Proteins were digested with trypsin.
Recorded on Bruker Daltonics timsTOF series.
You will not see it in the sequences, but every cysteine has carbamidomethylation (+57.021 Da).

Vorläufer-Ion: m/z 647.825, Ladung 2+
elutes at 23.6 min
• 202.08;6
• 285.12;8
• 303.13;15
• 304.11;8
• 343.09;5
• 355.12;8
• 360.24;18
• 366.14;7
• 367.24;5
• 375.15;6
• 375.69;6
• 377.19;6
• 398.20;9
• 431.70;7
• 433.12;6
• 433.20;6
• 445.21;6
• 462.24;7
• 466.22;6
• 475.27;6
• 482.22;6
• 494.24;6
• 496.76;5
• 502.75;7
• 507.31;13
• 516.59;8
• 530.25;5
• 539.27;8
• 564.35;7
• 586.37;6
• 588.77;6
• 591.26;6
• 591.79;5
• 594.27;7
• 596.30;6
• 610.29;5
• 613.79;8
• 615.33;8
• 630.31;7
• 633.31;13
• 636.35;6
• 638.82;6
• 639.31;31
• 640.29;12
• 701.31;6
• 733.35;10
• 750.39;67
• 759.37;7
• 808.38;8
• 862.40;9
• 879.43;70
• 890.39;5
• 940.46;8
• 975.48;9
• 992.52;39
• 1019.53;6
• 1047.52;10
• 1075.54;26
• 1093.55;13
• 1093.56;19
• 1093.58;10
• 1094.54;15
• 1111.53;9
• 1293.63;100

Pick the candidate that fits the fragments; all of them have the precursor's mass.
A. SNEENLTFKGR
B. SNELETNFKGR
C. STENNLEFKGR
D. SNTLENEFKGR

D. Number of matched b and y ions: 4 for A, 4 for B, 3 for C and 11 for D.

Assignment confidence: 99%
Annotation:
b2	202.08
b3-18	285.12
b3	303.13
y3	360.24
y6^2	375.69
b4-18	398.20
y7-17^2	431.70
internal EFKG	462.24
y8^2	496.76
y4	507.31
y5	636.35
prec-18^2	638.82
prec-17^2	639.31
y6-17	733.35
y6	750.39
y7-17	862.40
y7	879.43
y8-17	975.48
y8	992.52
y9-18	1075.54
y9	1093.56